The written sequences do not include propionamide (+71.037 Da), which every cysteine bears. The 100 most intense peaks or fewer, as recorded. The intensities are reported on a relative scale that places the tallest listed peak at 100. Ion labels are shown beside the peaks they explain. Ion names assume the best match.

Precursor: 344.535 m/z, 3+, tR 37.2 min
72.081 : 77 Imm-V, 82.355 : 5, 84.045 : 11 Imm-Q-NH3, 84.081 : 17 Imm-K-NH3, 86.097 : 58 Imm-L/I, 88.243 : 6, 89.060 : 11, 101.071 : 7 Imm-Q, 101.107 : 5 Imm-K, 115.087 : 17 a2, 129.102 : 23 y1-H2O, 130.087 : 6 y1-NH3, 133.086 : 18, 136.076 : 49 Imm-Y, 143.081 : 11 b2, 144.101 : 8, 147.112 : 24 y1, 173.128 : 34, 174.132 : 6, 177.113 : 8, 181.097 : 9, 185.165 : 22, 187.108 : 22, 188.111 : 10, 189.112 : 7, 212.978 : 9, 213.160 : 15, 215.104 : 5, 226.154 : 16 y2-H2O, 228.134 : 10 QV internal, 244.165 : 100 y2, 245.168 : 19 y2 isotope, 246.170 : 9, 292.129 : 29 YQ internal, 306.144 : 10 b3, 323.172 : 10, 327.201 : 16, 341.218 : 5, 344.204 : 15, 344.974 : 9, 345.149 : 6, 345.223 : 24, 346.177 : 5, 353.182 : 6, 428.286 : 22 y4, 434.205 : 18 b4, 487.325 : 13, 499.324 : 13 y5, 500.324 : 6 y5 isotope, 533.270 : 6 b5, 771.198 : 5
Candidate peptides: {"AAYQVAALPK": "99%"}
Chemical formula: C48H78N12O13
Explained intensity: 63%
Protein: 2-iminobutanoate/2-iminopropanoate deaminase (RIDA, Q3T114)
Measured neutral mass: 1030.583 Da

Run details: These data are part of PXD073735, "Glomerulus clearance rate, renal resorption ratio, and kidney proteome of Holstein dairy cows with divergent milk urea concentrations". Source organism: Bos taurus. Sample conditions: strain: German Holstein; material: kidney cortex and medulla; medium: total mixed ration, 15% crude protein. Digestion: trypsin. MS/MS acquired on Q Exactive HF.